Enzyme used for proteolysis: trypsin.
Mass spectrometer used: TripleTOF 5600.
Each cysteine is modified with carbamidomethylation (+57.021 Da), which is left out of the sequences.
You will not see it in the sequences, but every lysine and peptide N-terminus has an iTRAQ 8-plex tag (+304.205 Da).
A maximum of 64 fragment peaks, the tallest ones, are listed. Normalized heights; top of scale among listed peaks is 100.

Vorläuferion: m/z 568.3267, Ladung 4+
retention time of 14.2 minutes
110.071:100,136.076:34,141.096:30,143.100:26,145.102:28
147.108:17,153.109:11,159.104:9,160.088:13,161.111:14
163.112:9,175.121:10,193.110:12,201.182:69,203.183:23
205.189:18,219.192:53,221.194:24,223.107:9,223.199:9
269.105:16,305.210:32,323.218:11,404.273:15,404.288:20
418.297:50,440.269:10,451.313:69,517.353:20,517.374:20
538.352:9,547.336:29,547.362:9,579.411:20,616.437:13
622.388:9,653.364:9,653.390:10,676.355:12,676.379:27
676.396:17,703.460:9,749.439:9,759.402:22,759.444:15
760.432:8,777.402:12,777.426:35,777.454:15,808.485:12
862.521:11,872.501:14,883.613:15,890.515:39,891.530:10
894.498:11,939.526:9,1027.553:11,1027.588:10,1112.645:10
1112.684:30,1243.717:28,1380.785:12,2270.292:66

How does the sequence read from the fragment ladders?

Precursor m/z 568.3267 at 4+ works out to 2269.278 Da neutral mass.

y series | from C-terminus | start H2O + H+ (19.018):
y1 451.313: +432.295 = K(+304.21)
y2 883.613: +432.300 = K(+304.21)
y? 1112.684: +229.071 = perhaps D + N (order unknown)
y? 1243.717: +131.033 = M
y? 1380.785: +137.068 = H
How far from the last y ion to MH+? 889.50 = a gap (residues unknown)

b ions: N-terminus first, starting mass one proton (1.007):
b1 418.297: +417.290 = L/I with the terminal +304.21
b2 547.336: +129.039 = E
b3 676.379: +129.043 = E
b4 777.426: +101.047 = T
b5 890.515: +113.089 = L/I

These steps get as far as LEETLHM<229.071>KK, leaving the gaps open. Mass does not tell L from I, so L stands for either.

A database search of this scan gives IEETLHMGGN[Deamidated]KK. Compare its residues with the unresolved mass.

The gap of 229.071 is GGN[Deamidated], calculated 229.070.
The peptide's calculated mass is 2269.287 Da.

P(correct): 0.95
Peak labels: 110.071 [Imm-H] | 451.313 [y1] | 2270.292 [parent] | 418.297 [b1] | 890.515 [b5] | 777.426 [b4] | 305.210 [cleaved tag] | 1112.684 [y5] | 547.336 [b2] | 1243.717 [y6] | 676.379 [b3] | 883.613 [y2] | 872.501 [b5-H2O] | 1380.785 [y7] | 862.521 [a5]